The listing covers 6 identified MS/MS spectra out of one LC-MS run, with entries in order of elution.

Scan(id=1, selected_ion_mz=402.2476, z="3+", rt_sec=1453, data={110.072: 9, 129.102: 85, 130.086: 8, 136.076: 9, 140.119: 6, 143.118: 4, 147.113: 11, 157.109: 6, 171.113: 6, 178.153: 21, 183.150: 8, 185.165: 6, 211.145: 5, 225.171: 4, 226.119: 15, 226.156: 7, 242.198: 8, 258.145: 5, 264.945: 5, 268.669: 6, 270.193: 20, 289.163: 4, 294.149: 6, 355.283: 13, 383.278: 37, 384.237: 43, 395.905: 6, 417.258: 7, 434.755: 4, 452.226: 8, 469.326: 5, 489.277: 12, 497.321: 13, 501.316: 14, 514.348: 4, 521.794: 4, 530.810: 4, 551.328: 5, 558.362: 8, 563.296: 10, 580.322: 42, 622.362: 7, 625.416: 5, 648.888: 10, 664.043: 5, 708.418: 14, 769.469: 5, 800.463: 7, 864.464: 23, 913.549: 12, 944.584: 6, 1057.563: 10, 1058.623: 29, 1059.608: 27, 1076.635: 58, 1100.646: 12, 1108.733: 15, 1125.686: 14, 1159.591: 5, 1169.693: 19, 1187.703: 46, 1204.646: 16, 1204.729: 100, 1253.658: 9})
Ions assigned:
129.102	y1-H2O
130.086	y1-NH3
136.076	immonium Y
147.113	y1
242.198	a2
270.193	b2
355.283	a3
383.278	b3
417.258	y3
469.326	a4
497.321	b4
563.296	y4-NH3
580.322	y4
625.416	b5
708.418	y5
944.584	b7
1058.623	b8
1204.729	p
Putative peptide: RLLNKYRNK
Probability: 99%

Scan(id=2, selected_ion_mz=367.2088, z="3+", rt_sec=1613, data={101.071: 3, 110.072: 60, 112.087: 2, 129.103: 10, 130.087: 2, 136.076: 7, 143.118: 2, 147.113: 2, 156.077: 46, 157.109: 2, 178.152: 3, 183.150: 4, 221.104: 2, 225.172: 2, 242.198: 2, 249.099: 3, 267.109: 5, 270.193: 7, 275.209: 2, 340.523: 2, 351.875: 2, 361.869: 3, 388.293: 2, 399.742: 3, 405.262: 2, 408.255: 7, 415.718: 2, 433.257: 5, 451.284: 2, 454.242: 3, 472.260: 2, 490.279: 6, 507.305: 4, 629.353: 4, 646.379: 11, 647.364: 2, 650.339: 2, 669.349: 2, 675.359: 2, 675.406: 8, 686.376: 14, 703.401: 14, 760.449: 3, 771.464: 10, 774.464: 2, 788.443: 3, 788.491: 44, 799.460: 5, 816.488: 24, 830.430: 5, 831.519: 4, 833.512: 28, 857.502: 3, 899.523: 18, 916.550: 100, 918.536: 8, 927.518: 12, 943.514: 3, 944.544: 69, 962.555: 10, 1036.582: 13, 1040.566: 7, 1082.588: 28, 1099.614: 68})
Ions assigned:
101.071	immonium Q
110.072	immonium H
112.087	immonium R-NH3
136.076	immonium Y
156.077	y1
242.198	a2
267.109	y2-NH3
270.193	b2
399.742	b7-H2O++
405.262	a3
415.718	y7++
433.257	b3
454.242	y4
472.260	y8++
490.279	b4
629.353	b5-NH3
646.379	b5
650.339	y6-NH3
675.406	a6
686.376	b6-NH3
703.401	b6
788.491	a7
799.460	b7-NH3
816.488	b7
830.430	y7
916.550	a8
927.518	b8-NH3
943.514	y8
944.544	b8
1099.614	p
Putative peptide: RLYGRGLQH
Probability: 99%

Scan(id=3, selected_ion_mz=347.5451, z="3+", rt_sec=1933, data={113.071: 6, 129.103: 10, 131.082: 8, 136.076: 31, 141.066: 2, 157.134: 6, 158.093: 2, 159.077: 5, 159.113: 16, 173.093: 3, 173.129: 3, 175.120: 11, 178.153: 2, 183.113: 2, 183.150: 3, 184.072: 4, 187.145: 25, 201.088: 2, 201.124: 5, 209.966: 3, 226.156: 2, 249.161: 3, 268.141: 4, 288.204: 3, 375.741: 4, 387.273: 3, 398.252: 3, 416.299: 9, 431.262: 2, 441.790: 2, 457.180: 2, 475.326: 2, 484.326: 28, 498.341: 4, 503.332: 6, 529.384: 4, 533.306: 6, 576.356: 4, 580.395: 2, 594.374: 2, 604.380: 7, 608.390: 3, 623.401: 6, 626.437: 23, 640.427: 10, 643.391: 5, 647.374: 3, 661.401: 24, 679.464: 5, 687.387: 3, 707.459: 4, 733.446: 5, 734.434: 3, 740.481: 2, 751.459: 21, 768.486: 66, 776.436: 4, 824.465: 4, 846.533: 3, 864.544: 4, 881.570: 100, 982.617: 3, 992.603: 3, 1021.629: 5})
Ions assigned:
129.103	y1-H2O
159.113	a2
416.299	y3
529.384	y4
626.437	y5
740.481	y6
Putative peptide: SVNNPILRK
Probability: 90%

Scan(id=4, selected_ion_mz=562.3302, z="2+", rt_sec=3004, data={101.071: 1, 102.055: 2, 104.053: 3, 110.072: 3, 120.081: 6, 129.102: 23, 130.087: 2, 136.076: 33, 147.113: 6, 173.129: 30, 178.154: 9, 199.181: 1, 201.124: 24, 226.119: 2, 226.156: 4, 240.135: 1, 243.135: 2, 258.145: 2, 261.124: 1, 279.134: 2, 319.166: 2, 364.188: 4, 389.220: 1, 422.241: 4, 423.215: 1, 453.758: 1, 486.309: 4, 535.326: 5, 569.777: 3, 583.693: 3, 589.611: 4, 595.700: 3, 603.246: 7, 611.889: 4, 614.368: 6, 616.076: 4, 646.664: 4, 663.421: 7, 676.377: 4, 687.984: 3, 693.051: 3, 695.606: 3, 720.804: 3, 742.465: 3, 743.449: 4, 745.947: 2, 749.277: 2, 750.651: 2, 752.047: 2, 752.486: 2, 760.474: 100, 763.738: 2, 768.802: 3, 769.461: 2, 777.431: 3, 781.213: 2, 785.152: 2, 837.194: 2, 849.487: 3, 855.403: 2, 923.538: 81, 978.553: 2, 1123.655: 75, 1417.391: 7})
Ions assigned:
101.071	immonium Q
120.081	immonium F
129.102	y1-H2O
130.087	y1-NH3
136.076	immonium Y
147.113	y1
173.129	a2
201.124	b2
226.156	PK internal
258.145	y2-NH3
261.124	YP internal
364.188	b3
389.220	YPK internal
422.241	y3
453.758	y7-NH3++
486.309	PKLF internal
535.326	y4
614.368	PKLFQ internal
663.421	y5
743.449	y6-NH3
760.474	y6
849.487	b7
923.538	y7
1123.655	p
Putative peptide: SLYPKLFQK
Probability: 99%

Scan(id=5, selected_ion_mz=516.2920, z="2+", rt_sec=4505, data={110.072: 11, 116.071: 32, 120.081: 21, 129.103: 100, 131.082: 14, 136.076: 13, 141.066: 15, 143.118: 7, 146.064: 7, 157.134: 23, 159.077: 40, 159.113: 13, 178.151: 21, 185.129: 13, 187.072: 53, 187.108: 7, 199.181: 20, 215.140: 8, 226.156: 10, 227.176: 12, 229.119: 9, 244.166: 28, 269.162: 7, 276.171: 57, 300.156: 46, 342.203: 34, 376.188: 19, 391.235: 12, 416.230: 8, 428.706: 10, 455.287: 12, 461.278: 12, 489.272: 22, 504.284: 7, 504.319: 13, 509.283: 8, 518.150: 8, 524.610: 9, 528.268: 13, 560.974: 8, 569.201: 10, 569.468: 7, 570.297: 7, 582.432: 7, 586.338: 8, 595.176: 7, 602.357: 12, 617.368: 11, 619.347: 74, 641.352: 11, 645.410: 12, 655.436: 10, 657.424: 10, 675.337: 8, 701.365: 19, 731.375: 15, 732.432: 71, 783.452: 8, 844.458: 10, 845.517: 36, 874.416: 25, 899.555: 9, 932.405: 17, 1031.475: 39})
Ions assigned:
116.071	y1
120.081	immonium F
159.077	a2
187.072	b2
226.156	y2-H2O
244.166	y2
300.156	b3
342.203	IID internal
376.188	DIF internal
391.235	y3
455.287	IIDI internal
489.272	IDIF internal
504.284	DIFK internal
504.319	y4
528.268	b5
619.347	y5
641.352	b6
732.432	y6
845.517	y7
Putative peptide: GEIIDIFKP
Probability: 99%

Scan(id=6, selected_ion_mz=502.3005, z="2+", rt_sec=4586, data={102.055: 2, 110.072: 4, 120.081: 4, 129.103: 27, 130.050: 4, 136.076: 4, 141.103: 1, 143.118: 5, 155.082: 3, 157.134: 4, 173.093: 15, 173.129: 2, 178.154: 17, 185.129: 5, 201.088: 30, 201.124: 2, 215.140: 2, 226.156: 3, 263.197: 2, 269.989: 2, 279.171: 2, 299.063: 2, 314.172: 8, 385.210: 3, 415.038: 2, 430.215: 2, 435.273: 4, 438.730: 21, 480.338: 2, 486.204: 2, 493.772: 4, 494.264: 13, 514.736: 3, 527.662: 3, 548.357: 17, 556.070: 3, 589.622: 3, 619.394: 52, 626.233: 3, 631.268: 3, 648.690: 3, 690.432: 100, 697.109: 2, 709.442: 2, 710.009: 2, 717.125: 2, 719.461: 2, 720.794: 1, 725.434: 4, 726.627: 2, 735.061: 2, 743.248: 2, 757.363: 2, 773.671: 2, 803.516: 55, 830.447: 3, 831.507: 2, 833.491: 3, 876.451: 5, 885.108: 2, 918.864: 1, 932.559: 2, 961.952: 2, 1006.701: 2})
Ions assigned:
102.055	immonium E
120.081	immonium F
157.134	IA-CO internal
173.093	a2
185.129	IA internal
201.088	b2
279.171	y2
314.172	b3
385.210	b4
435.273	y3
548.357	y4
619.394	y5
690.432	y6
725.434	b7
803.516	y7
932.559	y8
Putative peptide: AEIAALRFL
Probability: 99%

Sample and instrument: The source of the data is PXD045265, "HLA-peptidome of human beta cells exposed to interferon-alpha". The sample was taken from Homo sapiens. Digestion: none; peptides measured without protease treatment. Instrument used: Q Exactive HF.